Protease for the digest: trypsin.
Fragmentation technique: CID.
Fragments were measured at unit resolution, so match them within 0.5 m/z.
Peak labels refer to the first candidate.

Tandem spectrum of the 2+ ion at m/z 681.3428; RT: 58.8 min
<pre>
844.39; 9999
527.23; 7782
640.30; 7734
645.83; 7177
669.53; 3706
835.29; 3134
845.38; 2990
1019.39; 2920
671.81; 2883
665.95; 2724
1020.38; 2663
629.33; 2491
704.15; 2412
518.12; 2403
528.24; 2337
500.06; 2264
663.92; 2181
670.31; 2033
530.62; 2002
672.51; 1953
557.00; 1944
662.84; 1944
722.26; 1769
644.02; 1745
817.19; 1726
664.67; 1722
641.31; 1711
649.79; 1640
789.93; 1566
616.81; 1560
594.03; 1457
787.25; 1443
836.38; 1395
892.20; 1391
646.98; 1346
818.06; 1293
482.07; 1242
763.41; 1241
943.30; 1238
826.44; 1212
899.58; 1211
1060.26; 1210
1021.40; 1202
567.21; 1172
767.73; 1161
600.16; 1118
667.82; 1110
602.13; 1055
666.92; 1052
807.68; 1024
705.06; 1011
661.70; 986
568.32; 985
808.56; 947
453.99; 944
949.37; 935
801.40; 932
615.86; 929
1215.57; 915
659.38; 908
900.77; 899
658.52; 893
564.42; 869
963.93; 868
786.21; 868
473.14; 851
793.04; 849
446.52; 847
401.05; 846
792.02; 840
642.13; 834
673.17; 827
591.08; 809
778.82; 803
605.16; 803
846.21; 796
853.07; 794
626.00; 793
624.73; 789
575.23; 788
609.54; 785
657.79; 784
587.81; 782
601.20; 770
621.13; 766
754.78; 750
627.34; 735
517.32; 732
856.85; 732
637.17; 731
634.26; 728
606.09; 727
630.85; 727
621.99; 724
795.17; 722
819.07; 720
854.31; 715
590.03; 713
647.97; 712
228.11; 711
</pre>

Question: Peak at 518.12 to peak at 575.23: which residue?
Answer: Difference 57.11, in line with glycine (G) (residue mass 57.02).

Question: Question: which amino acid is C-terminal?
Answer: Lysine (K)

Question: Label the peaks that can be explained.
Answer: 527.23 [y5], 640.30 [y6 +I], 844.39 [y8 +GF], 616.81 [y12^2], 518.12 [b5], 575.23 [b6 +G], 722.26 [b7 +F], 835.29 [b8 +I], 1019.39 [b10 +PS], 228.11 [y2-H2O], 826.44 [y8-H2O], 401.05 [b4-H2O], 500.06 [b5-H2O], 704.15 [b7-H2O], 817.19 [b8-H2O], 1215.57 [b12 or y12-NH3], 672.51 [p-H2O^2], 528.24 [y5+i], 641.31 [y6+i], 705.06 [b7-H2O+i], 836.38 [b8+i], 845.38 [y8+i]

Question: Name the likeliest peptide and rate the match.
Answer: EGCEVGFIPSPVK
Match confidence: firm